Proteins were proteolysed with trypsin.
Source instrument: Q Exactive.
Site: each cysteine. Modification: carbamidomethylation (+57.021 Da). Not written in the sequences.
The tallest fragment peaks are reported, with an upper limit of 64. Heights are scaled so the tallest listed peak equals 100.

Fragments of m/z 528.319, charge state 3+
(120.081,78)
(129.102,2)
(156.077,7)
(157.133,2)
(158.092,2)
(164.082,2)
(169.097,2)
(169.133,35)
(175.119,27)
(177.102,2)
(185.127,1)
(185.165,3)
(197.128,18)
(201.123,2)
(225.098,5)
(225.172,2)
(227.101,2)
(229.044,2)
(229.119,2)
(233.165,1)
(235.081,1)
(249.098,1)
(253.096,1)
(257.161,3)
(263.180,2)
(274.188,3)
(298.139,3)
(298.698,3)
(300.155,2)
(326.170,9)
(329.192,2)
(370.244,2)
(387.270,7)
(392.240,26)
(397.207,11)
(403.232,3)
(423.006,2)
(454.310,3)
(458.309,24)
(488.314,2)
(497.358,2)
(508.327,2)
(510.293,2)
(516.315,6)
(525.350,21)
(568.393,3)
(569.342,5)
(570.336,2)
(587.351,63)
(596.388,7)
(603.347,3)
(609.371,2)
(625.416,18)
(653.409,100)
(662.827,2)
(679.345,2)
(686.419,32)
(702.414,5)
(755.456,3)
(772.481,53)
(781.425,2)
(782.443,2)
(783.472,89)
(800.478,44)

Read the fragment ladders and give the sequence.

The 3+ precursor at m/z 528.319 corresponds to a neutral mass of 1581.935 Da.

y series read C-terminus first; origin at water plus a proton (19.018):
y1 175.119: +156.101 = R
y2 274.188: +99.069 = V
y3 387.270: +113.082 = L/I
y4 458.309: +71.039 = A
y5 587.351: +129.042 = E
y6 686.419: +99.068 = V
y7 783.472: +97.053 = P
Whole peptide (MH+) minus the last y ion: 799.47 = a gap that this step does not resolve

b ladder, read from the N-terminal end, beginning with a proton (1.007):
b(n) 454.310: +453.303 = a gap that this step does not resolve
b(n) 525.350: +71.040 = A
b(n) 596.388: +71.038 = A
b(n) 653.409: +57.021 = G
b(n) 800.478: +147.069 = F

Partial sequence: [gap 453.303]AAGFPVEALVR. L is written for L/I.

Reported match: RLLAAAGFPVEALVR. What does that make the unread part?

- RLLA: calculated 453.306, observed 453.303
Peptide mass: 1581.935 Da (calculated).

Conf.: 0.99
Fragment matches: 653.41 is b7 | 783.47 is y7 | 120.08 is immonium F | 587.35 is y5 | 772.48 is a8 | 800.48 is b8 | 169.13 is internal PV-CO | 686.42 is y6 | 175.12 is y1 | 392.24 is y7(2+) | 458.31 is y4 | 525.35 is b5 | 197.13 is internal PV | 625.42 is a7 | 397.21 is internal PVEA | 326.17 is internal PVE | 596.39 is b6 | 387.27 is y3 | 569.34 is y5-H2O | 298.70 is b6(2+) | 454.31 is b4 | 568.39 is a6 | 257.16 is y2-NH3 | 274.19 is y2 | 510.29 is internal PVEAL | 229.12 is internal VE | 263.18 is b5(2+) | 508.33 is b5-NH3 | 570.34 is y5-H2O M+1 | 370.24 is y3-NH3 | 201.12 is internal VE-CO | 497.36 is a5 | 158.09 is y1-NH3 | 300.16 is internal VEA | 157.13 is internal LA-CO | 185.13 is internal LA